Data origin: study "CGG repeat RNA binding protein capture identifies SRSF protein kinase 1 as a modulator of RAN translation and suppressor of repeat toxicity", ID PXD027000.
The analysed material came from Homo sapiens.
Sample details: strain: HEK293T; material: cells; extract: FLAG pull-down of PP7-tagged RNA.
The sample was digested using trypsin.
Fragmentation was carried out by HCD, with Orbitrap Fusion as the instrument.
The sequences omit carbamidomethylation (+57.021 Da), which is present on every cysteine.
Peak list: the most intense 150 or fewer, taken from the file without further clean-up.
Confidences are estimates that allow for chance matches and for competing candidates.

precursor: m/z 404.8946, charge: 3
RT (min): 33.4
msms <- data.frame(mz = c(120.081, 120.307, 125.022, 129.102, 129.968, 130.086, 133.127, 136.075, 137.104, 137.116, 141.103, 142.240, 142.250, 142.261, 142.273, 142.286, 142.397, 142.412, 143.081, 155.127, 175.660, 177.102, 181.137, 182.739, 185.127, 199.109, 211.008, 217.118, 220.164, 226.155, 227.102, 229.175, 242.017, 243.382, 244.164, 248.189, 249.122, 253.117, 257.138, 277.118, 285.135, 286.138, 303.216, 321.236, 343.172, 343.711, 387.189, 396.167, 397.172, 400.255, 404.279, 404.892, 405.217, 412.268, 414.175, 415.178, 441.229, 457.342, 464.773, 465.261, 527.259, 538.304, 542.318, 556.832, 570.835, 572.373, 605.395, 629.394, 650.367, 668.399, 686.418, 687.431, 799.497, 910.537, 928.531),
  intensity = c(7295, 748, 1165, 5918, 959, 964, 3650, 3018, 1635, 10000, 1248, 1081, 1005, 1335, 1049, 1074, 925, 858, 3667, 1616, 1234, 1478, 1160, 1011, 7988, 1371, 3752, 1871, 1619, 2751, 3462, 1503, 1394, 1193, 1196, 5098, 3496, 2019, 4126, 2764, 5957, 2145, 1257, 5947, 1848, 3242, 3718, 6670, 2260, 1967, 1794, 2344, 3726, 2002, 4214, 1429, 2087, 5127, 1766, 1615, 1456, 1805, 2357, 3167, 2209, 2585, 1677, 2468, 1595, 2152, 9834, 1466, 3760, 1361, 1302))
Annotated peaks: y1 +R(+10.01) at 185.127 | y2 +K(+8.01) at 321.236 | y3 +K(+8.01) at 457.342 | y3++ at 229.175 | y4 +D at 572.373 | y5 +G at 629.394 | y6 +G at 686.418 | y6++ at 343.711 | y7 +L at 799.497 | y7++ at 400.255 | y8 +E at 928.531 | y8++ at 464.773 | y9++ +F at 538.304 | b2 +HF at 285.135 | b3 +E at 414.175 | b4 +L at 527.259 | y6-H2O at 668.399 | y8-H2O at 910.537 | b3-H2O at 396.167 | a2 at 257.138 | precursor+++ at 404.892 | int. FE-CO at 249.122 | int. FE at 277.118 | Imm-F at 120.081 | b2 13C at 286.138 | b3-H2O 13C at 397.172 | b3 13C at 415.178
Proposed peptide: HFELGGDK(+8.01)K(+8.01)R(+10.01) (confident, 99%)
Chemical formula: C34[13C]18H83N9[15N]8O15
Error: -0.1 ppm
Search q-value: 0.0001
Precursor neutral mass: 1211.662 Da
Order not shown by the fragments: none